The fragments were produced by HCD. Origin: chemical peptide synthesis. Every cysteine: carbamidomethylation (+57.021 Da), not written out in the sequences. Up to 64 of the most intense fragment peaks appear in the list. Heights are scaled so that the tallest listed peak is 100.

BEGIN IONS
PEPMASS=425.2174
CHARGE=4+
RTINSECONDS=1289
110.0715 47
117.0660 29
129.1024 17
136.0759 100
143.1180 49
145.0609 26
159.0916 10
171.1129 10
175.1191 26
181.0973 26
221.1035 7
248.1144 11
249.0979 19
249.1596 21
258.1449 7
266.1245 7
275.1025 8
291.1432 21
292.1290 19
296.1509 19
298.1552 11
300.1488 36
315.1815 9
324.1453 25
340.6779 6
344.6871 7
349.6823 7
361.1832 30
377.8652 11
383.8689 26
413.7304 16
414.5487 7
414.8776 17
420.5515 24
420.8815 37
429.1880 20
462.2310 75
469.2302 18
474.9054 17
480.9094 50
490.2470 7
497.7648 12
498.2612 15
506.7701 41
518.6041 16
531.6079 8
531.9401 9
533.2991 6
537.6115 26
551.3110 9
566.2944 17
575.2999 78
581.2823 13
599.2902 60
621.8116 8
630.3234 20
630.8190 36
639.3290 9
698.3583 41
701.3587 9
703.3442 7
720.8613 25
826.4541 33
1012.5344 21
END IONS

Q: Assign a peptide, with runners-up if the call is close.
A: SGLYQHWKVHTGER
Confidence in the match: 0.99

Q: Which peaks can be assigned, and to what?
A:
175.1191 → y1+
361.1832 → y3+
181.0973 → y3++
462.2310 → y4+
599.2902 → y5+
300.1488 → y5++
698.3583 → y6+
349.6823 → y6++
826.4541 → y7+
413.7304 → y7++
1012.5344 → y8+
506.7701 → y8++
575.2999 → y9++
383.8689 → y9+++
639.3290 → y10++
720.8613 → y11++
480.9094 → y11+++
518.6041 → y12+++
537.6115 → y13+++
145.0609 → b2+
258.1449 → b3+
581.2823 → y5-H2O+
291.1432 → y5-H2O++
340.6779 → y6-H2O++
497.7648 → y8-H2O++
498.2612 → y8-NH3++
566.2944 → y9-H2O++
630.3234 → y10-H2O++
630.8190 → y10-NH3++
117.0660 → a2+
143.1180 → internal GL-CO
171.1129 → internal GL
266.1245 → internal QH
292.1290 → internal YQ
296.1509 → internal HW-CO
315.1815 → internal WK
324.1453 → internal HW
429.1880 → internal YQH
551.3110 → internal HWKV
110.0715 → H immonium
136.0759 → Y immonium
159.0916 → W immonium

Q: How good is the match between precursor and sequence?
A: The calculated m/z equals 425.2181; accordingly, the error equals -1.7 ppm.